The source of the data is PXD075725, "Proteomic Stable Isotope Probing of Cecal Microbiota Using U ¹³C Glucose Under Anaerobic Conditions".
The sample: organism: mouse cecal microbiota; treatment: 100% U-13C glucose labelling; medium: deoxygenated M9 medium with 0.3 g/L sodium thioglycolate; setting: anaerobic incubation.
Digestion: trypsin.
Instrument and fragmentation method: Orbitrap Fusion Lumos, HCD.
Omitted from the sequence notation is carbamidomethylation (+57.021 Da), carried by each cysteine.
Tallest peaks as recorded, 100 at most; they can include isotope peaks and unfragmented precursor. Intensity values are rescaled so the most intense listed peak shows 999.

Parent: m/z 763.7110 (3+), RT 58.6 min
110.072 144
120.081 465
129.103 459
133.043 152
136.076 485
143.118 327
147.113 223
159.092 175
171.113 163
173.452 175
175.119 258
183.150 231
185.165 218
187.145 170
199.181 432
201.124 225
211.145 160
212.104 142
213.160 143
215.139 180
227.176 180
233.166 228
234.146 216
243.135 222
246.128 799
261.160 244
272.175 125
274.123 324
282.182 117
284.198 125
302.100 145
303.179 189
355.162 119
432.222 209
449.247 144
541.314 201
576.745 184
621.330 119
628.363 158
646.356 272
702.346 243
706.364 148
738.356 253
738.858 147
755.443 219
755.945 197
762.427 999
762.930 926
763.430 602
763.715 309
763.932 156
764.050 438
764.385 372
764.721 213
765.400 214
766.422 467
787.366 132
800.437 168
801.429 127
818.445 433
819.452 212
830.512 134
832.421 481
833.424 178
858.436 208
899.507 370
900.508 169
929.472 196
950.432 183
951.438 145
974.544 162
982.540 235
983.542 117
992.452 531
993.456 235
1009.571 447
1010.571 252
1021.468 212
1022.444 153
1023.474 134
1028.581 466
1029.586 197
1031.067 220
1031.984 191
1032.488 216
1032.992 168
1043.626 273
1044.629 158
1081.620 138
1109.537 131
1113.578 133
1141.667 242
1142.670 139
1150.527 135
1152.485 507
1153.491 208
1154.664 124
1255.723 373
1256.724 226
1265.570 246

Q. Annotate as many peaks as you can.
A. 147.113 (y1), 234.146 (y2), 787.366 (y6), 950.432 (y7), 1021.468 (y8), 1031.984 (y17++), 227.176 (b2), 284.198 (b3), 129.103 (y1-H2O), 1023.474 (y17-NH3++), 432.222 (b8-NH3++), 199.181 (a2), 763.715 (precursor+++), 110.072 (imm H), 120.081 (imm F), 136.076 (imm Y), 764.050 (precursor+++ M+1), 764.385 (precursor+++ M+2), 764.721 (precursor+++ M+3), 951.438 (y7 M+1), 1032.488 (y17++ M+1), 1032.992 (y17++ M+2)

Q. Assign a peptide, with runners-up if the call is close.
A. IIGDHTDKFIQAYFQYDSK [0.99]

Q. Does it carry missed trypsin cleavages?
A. 1: after K8.

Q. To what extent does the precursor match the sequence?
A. The expected m/z is 763.7111, making the error -0.1 ppm.

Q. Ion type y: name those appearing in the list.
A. y1, y2, y6, y7, y8 and y17.